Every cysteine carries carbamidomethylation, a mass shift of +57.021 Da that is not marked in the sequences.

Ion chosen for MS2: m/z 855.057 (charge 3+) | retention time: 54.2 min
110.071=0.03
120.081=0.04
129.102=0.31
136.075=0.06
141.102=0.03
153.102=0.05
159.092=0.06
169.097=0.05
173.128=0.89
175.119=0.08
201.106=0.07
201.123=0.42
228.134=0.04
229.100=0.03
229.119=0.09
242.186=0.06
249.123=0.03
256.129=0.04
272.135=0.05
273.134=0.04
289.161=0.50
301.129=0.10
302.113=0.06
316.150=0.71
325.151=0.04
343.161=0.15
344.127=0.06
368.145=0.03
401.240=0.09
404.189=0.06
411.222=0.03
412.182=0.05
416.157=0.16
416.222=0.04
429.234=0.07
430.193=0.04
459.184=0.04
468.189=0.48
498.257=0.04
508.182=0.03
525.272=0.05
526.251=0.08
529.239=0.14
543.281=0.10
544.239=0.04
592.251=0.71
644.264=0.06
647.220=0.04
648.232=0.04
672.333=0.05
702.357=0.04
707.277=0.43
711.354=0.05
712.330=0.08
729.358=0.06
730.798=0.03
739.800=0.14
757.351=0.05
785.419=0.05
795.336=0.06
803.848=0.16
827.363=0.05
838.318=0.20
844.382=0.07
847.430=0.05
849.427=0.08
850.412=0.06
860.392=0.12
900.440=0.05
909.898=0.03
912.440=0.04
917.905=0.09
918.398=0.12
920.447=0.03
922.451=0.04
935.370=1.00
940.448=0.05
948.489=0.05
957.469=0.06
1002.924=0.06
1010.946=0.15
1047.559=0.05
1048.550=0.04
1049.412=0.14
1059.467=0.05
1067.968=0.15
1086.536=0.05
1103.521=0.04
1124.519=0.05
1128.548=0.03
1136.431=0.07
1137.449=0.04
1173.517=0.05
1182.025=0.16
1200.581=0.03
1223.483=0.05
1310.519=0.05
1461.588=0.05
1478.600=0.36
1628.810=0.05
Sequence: SIDLNWDLKPASSSNPMDGMDNR (0.99)
Elemental formula: C106H167N31O39S2
Source protein: F-box only protein 42 (FBXO42, Q6P3S6)
Order taken from the database: S1-I2, P10-A11, G19-M20
Peak assignments:
175.119: y1
289.161: y2
404.189: y3
592.251: y5
707.277: y6
838.318: y7
935.370: y8
468.189: y8 2+
1049.412: y9
1223.483: y11
1310.519: y12
1478.600: y14
739.800: y14 2+
803.848: y15 2+
860.392: y16 2+
917.905: y17 2+
1010.946: y18 2+
1067.968: y19 2+
1124.519: y20 2+
1182.025: y21 2+
201.123: b2
316.150: b3
429.234: b4
543.281: b5
729.358: b6
844.382: b7
957.469: b8
272.135: y2-NH3
459.184: y8-H2O 2+
730.798: y14-H2O 2+
795.336: y15-NH3 2+
1173.517: y21-NH3 2+
411.222: b4-H2O
525.272: b5-H2O
526.251: b5-NH3
712.330: b6-NH3
827.363: b7-NH3
940.448: b8-NH3
173.128: a2
401.240: a4
141.102: int. PA-CO
169.097: int. PA
201.106: int. PM-CO
228.134: int. LN
229.100: int. PM
229.119: int. ID
242.186: int. LK
256.129: int. PAS
273.134: int. NW-CO
301.129: int. NW
302.113: int. WD
343.161: int. DLN
344.127: int. PMD
416.157: int. NWD
430.193: int. PASSS
529.239: int. DLNW
544.239: int. PASSSN
647.220: int. PMDGMD
159.092: immonium W
918.398: y17 2+ 13C

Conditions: The material is from Homo sapiens. The method of fragmentation was HCD.